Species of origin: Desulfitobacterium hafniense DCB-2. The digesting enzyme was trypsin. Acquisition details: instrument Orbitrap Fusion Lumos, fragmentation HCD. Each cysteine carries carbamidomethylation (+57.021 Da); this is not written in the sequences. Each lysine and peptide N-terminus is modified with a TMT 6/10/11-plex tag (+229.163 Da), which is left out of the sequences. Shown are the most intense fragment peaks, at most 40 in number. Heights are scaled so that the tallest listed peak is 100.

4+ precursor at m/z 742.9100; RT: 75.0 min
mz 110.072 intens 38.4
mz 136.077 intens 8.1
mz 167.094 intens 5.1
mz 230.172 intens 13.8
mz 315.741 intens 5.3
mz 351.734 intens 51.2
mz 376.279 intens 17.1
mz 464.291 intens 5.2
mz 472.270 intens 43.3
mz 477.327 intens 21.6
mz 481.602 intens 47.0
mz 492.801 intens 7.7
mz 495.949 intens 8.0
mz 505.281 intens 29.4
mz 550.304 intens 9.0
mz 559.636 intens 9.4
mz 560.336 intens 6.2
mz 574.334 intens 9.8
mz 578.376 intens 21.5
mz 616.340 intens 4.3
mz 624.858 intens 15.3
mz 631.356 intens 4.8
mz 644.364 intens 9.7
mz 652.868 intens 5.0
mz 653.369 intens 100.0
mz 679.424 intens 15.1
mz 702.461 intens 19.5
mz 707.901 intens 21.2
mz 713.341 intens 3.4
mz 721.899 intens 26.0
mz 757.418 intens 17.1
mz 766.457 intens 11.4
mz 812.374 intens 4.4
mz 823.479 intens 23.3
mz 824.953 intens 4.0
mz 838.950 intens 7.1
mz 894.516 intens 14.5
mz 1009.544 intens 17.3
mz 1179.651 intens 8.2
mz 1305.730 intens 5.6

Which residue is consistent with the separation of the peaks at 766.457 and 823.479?
A residue mass of 57.021, that of glycine (G), matches the observed gap of 57.022.

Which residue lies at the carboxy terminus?
That is lysine (K).

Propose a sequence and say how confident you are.
KDPQGYTGHAYLGIDAGSTTTK
Confidence: 99%

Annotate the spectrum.
y1 (376.279); y2 (477.327); y3 (578.376); y4 (679.424); y5 (766.457); y6 (823.479); y7 (894.516); y8 (1009.544); y8++ (505.281); y10 (1179.651); b2 (702.461); b2++ (351.734); b4++ (464.291); b5++ (492.801); b6++ (574.334); b7++ (624.858); b8 (1305.730); b8++ (653.369); b9++ (721.899); b9+++ (481.602); b10++ (757.418); b11++ (838.950); b11+++ (559.636); b13+++ (616.340); b8-H2O++ (644.364); imm. H (110.072); imm. Y (136.077); cleaved tag (230.172)

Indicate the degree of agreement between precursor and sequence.
Referenced to the computed m/z of 742.9050, the error is +6.7 ppm.

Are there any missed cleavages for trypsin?
Uncut after K1; total 1.